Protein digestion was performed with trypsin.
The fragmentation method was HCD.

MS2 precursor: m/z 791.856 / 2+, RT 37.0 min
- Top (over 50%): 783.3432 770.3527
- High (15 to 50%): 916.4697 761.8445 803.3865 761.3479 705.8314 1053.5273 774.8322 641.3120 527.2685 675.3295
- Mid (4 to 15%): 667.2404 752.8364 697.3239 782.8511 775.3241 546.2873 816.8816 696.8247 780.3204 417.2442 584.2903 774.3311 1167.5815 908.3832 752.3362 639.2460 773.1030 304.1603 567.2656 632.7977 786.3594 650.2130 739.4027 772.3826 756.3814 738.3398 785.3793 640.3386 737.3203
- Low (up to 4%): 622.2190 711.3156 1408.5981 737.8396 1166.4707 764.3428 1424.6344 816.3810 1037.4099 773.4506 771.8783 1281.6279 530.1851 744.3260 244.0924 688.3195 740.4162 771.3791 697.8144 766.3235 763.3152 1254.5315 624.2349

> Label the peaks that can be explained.
304.1603 y2, 417.2442 y3, 546.2873 y4, 675.3295 y5, 803.3865 y6, 916.4697 y7, 1053.5273 y8, 527.2685 y8++, 1167.5815 y9, 584.2903 y9++, 641.3120 y10++, 705.8314 y11++, 530.1851 b4, 667.2404 b5, 780.3204 b6, 908.3832 b7, 1166.4707 b9, 1408.5981 b11, 785.3793 y6-H2O, 786.3594 y6-NH3, 632.7977 y10-NH3++, 696.8247 y11-H2O++, 697.3239 y11-NH3++, 650.2130 b5-NH3, 639.2460 a5, 782.8511 p-H2O++, 783.3432 p-NH3++, 244.0924 internal EN

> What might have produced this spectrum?
- [+43.0058]-EENNHLQEELER - firm, 99%

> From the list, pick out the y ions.
y2, y3, y4, y5, y6, y7, y8, y9, y10 and y11.